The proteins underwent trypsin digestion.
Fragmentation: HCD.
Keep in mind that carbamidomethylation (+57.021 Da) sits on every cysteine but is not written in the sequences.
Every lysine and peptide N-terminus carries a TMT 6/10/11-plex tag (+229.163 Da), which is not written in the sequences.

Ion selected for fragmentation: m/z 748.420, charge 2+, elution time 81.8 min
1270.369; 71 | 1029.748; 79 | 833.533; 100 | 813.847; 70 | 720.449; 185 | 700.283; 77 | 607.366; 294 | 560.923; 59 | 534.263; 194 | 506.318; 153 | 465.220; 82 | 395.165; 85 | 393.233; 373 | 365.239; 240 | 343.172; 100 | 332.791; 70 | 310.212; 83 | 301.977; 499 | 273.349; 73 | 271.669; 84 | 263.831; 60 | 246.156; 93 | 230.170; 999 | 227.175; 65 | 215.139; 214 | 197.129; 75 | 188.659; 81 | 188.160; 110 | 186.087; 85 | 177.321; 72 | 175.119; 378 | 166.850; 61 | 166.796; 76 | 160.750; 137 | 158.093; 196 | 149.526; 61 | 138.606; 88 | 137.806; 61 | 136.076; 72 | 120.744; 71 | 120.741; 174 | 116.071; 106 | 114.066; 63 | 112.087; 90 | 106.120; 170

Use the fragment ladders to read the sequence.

Precursor m/z 748.420, charge 2+, neutral mass 1494.825 Da.

Starting from water plus a proton (19.018), the y series reads from the C-terminus:
y1 175.119: +156.101 = R
y2 246.156: +71.037 = A
y 534.263: +288.107 = a mass that would fit C(+57.02) + Q
From the last y ion to the whole peptide (MH+): 961.57 = a stretch of undetermined residues

b series, N-terminal residue first, counted from a proton (1.007):
b1 393.233: +392.226 = Y with the terminal +229.16
b2 506.318: +113.085 = L/I
b3 607.366: +101.048 = T
b4 720.449: +113.083 = L/I
b5 833.533: +113.084 = L/I

From b 833.533, y 534.263 and the neutral mass: 129.04 = E

Putting the steps together: YLTLLE{288.107}AR. This is not a full sequence. Any L could be I.

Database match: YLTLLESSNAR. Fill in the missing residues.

288.107 Da is SSN, whose residues add up to 288.107.
Total: 1494.824 Da calculated, 1494.825 Da from the precursor.

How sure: confident
Fragment ions:
y1 175.119
y2 246.156
y5 534.263
b1 393.233
b2 506.318
b3 607.366
b4 720.449
b5 833.533
y1-NH3 158.093
y3-NH3 343.172
a1 365.239
imm R-NH3 112.087
imm Y 136.076
whole tag 230.170